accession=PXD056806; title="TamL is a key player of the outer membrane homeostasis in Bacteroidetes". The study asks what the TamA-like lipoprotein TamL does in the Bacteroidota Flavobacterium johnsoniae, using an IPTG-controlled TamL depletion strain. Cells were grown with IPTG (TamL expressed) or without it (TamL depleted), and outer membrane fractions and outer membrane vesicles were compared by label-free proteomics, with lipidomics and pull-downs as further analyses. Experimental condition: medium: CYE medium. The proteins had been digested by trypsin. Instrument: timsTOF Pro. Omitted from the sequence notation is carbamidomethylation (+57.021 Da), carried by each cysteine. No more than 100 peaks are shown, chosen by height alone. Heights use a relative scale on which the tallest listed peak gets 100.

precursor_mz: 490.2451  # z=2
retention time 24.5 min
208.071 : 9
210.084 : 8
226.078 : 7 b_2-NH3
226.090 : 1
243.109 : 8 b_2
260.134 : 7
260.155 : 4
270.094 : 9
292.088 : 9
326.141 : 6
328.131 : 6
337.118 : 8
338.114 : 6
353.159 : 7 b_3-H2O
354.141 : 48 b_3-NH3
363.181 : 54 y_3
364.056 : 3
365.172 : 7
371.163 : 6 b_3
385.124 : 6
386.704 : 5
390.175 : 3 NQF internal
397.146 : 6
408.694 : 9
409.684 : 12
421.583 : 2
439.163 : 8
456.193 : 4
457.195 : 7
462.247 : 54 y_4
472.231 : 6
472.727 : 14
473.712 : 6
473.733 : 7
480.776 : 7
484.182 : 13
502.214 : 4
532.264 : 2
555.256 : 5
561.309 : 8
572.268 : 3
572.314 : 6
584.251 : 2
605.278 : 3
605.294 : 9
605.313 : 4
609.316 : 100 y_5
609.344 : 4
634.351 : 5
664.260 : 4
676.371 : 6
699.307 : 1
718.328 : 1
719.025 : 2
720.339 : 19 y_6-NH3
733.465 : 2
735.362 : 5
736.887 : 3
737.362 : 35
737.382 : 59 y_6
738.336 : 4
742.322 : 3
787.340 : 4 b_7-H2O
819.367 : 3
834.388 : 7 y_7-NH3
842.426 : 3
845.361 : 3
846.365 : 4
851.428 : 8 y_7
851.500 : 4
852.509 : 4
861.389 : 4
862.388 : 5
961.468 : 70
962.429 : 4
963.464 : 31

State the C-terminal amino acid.
Residue: arginine (R).

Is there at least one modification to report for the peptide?
Negative.

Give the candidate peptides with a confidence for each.
QNQFVMGR 0.99

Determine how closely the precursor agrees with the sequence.
A theoretical m/z of 490.2425 puts the error at +5.2 ppm.

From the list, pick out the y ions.
y3, y4, y5, y6 and y7.